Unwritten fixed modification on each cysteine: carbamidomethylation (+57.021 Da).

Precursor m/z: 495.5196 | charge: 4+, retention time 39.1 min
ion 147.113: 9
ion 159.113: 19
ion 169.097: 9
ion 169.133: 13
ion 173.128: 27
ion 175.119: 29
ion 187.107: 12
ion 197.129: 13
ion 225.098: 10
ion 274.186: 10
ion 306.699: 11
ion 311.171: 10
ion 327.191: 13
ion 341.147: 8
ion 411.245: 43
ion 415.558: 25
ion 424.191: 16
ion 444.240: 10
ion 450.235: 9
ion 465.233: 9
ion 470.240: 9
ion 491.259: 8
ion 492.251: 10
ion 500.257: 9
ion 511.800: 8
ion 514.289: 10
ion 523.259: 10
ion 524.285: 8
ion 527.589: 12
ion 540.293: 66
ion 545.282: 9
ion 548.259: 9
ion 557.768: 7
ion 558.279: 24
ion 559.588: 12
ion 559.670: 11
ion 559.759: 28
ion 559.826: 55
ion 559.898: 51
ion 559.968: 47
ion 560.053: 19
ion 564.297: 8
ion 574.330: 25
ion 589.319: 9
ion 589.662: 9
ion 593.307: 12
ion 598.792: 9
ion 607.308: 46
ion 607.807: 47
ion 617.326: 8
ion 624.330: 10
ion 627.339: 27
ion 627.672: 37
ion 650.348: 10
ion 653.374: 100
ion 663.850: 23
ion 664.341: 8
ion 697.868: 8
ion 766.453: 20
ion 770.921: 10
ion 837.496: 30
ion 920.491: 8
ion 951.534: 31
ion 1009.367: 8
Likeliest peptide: VDSHHQKPVNAIIEHVR
Estimated confidence: very high
Mods: none; Theoretical neutral mass: 1978.0497 Da; Mass error: -0.2 ppm; Source protein: Staphylococcal nuclease domain-containing protein 1 (SND1, Q7KZF4); Taxon: Homo sapiens; Neutral mass: 1978.049 Da; Residues the ladder does not order: D2-H4, H5-K7
Peak labels: 175.119 [y1] | 274.186 [y2] | 411.245 [y3] | 540.293 [y4] | 653.374 [y5] | 327.191 [y5++] | 766.453 [y6] | 837.496 [y7] | 951.534 [y8] | 574.330 [y10++] | 514.289 [y13+++] | 627.339 [y16+++] | 465.233 [b8++] | 607.308 [b11++] | 663.850 [b12++] | 523.259 [y4-NH3] | 598.792 [b11-NH3++] | 187.107 [a2] | 491.259 [parent-NH3++++] | 169.133 [internal PV-CO] | 197.129 [internal PV] | 225.098 [internal SH] | 311.171 [internal PVN] | 607.807 [b11++ isotope] | 627.672 [y16+++ isotope]

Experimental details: The sample analysed here came from Homo sapiens. Experimental condition: strain: NB4; material: cells; medium: RPMI-1640; method: label-free nanoLC-MS/MS, Q Exactive, Top10 HCD. Fragmentation: HCD.